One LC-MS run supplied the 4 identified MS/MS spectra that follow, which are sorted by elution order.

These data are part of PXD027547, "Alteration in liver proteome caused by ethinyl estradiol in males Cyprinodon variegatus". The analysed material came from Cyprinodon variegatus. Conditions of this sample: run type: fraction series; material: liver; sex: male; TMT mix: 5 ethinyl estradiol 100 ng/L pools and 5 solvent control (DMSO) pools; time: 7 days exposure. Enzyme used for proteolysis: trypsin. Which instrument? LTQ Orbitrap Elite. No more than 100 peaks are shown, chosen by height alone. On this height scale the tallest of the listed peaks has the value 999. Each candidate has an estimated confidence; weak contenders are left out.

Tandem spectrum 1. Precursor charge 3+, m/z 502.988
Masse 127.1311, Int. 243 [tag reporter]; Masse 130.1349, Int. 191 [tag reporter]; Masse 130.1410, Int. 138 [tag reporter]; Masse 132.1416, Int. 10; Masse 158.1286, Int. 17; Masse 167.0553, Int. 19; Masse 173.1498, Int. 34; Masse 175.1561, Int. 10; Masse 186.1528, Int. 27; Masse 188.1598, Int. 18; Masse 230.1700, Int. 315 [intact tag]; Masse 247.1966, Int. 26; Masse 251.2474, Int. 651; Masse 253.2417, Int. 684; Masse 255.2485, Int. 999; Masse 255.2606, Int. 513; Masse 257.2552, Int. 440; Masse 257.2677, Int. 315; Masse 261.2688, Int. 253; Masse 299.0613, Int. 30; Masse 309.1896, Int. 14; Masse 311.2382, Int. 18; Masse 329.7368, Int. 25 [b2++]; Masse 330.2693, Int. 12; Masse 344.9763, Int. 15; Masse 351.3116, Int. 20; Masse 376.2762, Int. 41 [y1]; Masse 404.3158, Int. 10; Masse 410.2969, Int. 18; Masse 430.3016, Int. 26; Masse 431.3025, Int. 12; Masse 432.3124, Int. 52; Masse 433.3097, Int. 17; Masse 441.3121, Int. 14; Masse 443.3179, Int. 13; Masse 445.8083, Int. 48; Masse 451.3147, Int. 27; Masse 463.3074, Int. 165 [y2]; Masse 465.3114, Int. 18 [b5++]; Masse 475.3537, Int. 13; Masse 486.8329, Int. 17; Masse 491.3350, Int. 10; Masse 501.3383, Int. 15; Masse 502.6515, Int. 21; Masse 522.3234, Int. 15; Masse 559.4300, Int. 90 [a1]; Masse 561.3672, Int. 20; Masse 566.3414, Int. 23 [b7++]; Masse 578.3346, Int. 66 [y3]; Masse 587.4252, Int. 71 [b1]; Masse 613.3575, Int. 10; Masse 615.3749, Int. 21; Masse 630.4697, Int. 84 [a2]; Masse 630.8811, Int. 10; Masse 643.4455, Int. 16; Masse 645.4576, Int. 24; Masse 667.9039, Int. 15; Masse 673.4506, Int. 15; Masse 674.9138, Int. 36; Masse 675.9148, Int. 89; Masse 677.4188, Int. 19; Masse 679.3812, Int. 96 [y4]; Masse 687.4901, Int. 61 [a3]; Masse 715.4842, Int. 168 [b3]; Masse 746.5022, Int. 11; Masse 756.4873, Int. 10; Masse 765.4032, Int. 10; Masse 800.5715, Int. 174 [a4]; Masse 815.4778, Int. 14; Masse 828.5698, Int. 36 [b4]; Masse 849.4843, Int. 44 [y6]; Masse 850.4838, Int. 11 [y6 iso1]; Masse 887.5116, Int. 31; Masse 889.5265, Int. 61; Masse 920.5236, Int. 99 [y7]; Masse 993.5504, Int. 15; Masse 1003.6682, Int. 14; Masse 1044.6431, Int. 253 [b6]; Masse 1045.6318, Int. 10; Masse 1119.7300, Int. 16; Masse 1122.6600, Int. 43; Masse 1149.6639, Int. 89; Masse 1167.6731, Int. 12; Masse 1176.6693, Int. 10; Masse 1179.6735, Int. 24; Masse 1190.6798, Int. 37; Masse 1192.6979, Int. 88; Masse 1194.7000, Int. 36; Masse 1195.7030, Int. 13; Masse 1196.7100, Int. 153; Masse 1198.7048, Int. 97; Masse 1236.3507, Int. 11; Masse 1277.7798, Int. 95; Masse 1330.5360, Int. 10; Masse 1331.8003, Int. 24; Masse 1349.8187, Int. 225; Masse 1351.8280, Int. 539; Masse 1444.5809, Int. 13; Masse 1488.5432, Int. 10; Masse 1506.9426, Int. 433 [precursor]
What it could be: {"[+229.1629]-K[+229.1629]AGLTDSK[+229.1629]": "probable, 95%"}

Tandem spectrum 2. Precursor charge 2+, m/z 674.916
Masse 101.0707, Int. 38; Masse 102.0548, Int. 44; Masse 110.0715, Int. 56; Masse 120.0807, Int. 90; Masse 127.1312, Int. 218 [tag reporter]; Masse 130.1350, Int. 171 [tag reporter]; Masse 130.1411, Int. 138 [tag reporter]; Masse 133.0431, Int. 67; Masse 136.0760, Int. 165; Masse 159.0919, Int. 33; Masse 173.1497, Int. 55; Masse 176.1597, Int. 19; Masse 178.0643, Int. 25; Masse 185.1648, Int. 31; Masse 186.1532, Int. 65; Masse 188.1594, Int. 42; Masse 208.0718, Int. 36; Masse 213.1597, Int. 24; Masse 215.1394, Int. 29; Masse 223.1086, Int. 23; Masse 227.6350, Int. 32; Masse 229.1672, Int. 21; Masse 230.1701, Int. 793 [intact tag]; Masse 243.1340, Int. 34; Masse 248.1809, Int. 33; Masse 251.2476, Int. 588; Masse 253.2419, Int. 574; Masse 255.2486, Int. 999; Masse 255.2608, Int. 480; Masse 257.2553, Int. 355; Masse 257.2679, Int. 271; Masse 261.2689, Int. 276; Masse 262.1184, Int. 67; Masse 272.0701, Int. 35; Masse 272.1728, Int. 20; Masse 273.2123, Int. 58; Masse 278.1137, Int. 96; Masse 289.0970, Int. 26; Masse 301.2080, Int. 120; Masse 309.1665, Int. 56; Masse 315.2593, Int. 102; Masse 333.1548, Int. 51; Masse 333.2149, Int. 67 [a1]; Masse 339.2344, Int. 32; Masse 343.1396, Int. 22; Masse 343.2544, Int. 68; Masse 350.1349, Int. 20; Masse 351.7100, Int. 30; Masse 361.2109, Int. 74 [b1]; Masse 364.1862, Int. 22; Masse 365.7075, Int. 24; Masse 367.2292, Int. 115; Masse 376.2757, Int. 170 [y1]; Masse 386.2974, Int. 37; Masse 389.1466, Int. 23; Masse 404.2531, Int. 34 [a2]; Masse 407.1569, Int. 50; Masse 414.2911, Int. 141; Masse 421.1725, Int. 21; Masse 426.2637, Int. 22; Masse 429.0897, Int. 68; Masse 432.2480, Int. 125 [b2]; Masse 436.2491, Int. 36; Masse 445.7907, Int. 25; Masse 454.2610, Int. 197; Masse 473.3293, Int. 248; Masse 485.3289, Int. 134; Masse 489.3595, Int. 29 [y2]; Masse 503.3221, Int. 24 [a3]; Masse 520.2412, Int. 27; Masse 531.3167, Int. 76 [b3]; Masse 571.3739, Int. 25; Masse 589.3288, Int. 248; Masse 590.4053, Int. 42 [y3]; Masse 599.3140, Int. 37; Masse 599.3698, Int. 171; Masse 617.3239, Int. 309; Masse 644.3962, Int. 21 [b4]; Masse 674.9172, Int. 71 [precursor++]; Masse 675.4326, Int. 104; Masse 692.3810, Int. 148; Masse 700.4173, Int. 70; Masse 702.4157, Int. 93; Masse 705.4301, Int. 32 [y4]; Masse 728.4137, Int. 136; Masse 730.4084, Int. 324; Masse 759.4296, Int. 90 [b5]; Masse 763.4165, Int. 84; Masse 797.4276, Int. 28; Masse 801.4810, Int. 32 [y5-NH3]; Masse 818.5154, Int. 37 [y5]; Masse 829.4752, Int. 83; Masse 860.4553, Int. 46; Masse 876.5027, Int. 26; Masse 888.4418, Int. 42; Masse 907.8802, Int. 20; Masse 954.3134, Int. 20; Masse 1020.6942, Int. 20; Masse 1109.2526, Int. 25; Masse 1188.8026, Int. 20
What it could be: {"[+229.1629]-MAVLDTIK[+229.1629]": "probable, 90%"}

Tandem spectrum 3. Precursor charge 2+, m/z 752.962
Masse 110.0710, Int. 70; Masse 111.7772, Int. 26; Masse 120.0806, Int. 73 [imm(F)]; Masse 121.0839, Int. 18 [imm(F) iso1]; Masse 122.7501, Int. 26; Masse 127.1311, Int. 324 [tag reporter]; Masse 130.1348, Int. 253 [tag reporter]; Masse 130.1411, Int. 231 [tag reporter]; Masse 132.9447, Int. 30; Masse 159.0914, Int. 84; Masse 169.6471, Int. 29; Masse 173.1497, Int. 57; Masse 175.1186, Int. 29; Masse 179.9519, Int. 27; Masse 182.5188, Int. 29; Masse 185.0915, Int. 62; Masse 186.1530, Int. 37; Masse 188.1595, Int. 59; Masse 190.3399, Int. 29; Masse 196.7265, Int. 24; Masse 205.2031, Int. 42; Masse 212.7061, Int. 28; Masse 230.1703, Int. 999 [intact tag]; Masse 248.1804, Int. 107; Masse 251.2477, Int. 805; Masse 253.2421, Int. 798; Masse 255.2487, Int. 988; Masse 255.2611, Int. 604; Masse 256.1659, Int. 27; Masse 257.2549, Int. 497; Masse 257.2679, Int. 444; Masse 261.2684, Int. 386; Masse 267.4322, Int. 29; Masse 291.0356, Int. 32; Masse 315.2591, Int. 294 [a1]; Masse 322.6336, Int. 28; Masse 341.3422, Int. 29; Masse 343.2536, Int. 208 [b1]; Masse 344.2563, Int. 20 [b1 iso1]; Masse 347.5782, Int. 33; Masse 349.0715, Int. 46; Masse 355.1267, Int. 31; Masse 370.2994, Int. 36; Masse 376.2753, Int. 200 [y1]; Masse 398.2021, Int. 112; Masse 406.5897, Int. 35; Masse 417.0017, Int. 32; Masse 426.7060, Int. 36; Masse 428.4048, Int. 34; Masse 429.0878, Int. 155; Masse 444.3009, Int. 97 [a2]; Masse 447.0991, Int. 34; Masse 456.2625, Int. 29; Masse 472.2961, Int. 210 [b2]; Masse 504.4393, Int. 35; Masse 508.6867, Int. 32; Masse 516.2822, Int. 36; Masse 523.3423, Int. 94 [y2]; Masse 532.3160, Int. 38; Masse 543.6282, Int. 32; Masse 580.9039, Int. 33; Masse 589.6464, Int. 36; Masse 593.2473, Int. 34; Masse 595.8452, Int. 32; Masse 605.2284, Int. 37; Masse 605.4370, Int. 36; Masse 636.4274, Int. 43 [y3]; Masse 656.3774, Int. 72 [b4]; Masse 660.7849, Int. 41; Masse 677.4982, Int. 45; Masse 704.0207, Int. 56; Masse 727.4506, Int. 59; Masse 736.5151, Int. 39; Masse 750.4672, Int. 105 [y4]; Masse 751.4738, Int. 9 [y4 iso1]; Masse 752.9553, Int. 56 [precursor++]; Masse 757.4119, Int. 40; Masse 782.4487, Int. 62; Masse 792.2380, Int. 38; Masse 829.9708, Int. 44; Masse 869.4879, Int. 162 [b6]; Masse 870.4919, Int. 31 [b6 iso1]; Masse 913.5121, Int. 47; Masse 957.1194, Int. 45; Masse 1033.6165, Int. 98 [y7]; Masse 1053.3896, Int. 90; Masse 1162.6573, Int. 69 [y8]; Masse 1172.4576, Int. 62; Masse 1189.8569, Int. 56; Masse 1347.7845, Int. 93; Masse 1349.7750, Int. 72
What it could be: {"[+229.1629]-IEPSVNLFK[+229.1629]": "probable, 90%"}

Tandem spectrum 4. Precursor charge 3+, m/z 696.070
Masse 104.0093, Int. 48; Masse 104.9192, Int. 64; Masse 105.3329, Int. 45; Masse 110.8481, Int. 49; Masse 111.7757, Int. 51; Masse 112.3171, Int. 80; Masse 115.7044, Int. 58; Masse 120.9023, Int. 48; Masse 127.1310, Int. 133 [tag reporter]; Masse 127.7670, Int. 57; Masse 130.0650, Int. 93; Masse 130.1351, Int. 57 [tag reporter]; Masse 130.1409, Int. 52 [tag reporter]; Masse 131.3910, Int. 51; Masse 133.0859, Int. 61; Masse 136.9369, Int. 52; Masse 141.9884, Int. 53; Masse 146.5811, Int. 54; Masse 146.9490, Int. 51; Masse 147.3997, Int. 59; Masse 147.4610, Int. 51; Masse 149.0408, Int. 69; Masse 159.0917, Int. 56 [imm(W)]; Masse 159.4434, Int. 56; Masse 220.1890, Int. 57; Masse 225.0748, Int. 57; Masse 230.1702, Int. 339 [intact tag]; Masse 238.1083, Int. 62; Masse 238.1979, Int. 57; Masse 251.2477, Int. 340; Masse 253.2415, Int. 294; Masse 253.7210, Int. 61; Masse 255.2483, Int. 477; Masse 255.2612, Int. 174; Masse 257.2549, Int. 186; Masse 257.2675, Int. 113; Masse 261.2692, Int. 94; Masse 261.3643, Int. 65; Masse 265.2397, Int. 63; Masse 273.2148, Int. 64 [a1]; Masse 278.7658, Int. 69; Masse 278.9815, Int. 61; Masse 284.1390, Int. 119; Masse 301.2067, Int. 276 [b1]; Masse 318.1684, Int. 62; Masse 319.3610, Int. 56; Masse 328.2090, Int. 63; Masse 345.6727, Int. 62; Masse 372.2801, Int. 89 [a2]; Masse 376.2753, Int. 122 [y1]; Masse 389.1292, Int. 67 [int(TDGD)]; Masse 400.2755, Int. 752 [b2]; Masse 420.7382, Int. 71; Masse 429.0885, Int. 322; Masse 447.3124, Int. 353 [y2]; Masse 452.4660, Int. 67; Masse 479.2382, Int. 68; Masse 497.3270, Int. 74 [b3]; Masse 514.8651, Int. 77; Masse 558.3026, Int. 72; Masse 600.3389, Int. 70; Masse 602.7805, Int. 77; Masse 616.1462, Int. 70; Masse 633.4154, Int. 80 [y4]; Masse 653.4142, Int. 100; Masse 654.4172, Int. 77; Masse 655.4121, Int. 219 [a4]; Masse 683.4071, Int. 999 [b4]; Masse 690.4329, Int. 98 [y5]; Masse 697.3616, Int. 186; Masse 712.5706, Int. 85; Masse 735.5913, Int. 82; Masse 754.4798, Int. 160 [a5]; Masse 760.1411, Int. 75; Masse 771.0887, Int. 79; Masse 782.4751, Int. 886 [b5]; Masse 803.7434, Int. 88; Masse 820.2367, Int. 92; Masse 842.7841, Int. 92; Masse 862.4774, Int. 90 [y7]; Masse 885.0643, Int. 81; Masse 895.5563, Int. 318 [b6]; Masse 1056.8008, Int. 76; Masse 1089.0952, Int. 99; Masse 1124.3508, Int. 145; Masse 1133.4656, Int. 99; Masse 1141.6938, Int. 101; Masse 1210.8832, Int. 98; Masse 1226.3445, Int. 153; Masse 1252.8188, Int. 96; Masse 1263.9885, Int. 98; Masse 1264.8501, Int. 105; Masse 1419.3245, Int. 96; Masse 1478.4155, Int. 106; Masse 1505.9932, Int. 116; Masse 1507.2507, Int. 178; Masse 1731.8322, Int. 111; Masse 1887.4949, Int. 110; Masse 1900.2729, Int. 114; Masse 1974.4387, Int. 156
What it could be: {"[+229.1629]-AVPWVILTDGDGSVAK[+229.1629]": "confident, 99%"}